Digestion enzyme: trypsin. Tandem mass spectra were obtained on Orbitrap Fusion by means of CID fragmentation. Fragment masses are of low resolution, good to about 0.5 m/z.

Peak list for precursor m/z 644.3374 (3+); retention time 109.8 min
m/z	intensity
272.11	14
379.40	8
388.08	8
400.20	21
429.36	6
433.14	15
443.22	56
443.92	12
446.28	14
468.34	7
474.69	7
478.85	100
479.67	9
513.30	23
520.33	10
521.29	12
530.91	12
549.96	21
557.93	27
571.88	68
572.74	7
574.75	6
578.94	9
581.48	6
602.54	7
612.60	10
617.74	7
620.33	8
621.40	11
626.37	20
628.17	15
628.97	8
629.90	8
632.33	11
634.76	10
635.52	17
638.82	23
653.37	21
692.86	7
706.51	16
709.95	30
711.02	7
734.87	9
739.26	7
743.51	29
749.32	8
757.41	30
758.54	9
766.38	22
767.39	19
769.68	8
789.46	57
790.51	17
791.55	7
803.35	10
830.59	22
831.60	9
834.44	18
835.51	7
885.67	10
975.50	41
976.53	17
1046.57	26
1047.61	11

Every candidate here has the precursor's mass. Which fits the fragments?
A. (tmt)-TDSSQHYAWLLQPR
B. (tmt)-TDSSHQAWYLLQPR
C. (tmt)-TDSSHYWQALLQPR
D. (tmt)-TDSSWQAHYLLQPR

(tmt)-TDSSHQAWYLLQPR (B). The number of matched b and y ions is 14 for A, 20 for B, 14 for C and 13 for D.

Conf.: 0.99
Annotation: y2 at 272.11; y3 at 400.20; y4 at 513.30; y5 at 626.37; y6 at 789.46; y7 at 975.50; y8 at 1046.57; y12++ at 743.51; b2 at 446.28; b4 at 620.33; b5++ at 379.40; b6++ at 443.22; b7++ at 478.85; b8++ at 571.88; b9++ at 653.37; b10++ at 709.95; b11++ at 766.38; b12++ at 830.59; b5-H2O at 739.26; b5 or b11-H2O++ at 757.41; y6 13C at 790.51; y7 13C at 976.53; y8 13C at 1047.61